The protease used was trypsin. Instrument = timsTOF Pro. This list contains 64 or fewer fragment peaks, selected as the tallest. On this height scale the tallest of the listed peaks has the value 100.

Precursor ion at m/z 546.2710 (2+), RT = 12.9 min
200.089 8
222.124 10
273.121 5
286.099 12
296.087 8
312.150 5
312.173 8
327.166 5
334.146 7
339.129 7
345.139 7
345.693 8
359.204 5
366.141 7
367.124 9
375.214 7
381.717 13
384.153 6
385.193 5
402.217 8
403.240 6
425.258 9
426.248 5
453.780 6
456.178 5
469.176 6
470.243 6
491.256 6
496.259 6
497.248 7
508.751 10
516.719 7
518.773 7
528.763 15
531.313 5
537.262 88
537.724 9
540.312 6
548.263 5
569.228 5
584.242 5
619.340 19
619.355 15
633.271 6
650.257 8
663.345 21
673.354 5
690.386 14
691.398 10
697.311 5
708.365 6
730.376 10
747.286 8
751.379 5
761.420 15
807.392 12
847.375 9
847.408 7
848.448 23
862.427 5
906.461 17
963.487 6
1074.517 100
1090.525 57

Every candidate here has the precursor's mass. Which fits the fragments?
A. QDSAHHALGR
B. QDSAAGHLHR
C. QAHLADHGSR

The answer is B, QDSAAGHLHR. b and y ions that find a matching peak: 5 for A, 9 for B and 1 for C.

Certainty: confident
Matched peaks: 312.173 -> y2; 334.146 -> b7^2; 345.139 -> int. DSAA; 345.693 -> y6^2; 384.153 -> b4-H2O; 425.258 -> y3; 456.178 -> b5-NH3; 537.262 -> precursor-H2O^2; 619.340 -> y5; 650.257 -> b7-NH3; 673.354 -> y6-NH3; 690.386 -> y6; 761.420 -> y7; 848.448 -> y8; 963.487 -> y9